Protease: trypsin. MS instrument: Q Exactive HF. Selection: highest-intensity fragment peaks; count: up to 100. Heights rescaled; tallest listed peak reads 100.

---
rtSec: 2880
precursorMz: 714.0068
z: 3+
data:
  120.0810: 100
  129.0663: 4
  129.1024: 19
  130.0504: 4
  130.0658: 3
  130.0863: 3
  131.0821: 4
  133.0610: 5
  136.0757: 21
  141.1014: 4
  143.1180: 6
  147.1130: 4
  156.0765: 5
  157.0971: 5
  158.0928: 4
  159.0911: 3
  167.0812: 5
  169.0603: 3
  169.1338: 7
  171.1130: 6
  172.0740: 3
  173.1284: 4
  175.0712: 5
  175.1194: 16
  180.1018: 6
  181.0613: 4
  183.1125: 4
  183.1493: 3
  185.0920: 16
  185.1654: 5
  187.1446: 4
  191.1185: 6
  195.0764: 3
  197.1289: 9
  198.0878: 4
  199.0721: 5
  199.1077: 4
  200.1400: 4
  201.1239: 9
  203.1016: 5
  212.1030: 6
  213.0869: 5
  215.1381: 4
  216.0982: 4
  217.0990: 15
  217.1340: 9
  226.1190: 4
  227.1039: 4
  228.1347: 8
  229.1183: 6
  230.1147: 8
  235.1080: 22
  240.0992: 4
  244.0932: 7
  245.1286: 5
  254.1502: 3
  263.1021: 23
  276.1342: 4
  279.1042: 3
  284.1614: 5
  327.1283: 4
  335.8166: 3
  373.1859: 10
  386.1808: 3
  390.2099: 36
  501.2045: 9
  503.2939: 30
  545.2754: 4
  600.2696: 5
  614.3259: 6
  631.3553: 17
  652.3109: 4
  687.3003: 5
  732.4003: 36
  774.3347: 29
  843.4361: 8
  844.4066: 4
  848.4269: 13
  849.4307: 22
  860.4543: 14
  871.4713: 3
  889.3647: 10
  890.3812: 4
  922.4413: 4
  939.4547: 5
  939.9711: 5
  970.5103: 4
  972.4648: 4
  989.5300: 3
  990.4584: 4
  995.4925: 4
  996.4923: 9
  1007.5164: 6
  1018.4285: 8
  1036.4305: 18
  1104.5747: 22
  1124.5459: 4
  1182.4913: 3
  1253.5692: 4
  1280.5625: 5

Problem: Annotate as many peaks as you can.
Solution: y1 175.1194, y4 390.2099, y5 503.2939, y6 631.3553, y7 732.4003, y8 860.4543, y9 1007.5164, y10 1104.5747, y17++ 939.4547, b2 263.1021, b9 1036.4305, b11 1280.5625, y1-NH3 158.0928, y4-NH3 373.1859, y6-NH3 614.3259, y8-NH3 843.4361, y9-H2O 989.5300, b9-H2O 1018.4285, a2 235.1080, internal IG-CO 143.1180, internal IG 171.1130, internal SS 175.0712, internal DP-CO 185.0920, internal GTG-H2O 198.0878, internal QT-H2O 212.1030, internal DP 213.0869, internal GTG 216.0982, internal PF-CO 217.1340, internal QT 230.1147, internal PF 245.1286, internal FQ 276.1342, internal NDP 327.1283, internal DRN 386.1808, internal DRND 501.2045, immonium F 120.0810

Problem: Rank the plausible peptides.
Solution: FDSSVDRNDPFQTQIGTGR
How sure: 0.99

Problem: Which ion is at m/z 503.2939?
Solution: The ion y5 accounts for m/z 503.2939: the last 5 residues (IGTGR), charge 1+.

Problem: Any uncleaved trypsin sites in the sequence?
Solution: The missed-cleavage count is 1, with no cut after R7.

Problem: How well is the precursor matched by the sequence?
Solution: m/z calculated: 714.0066. Resulting error: +0.2 ppm.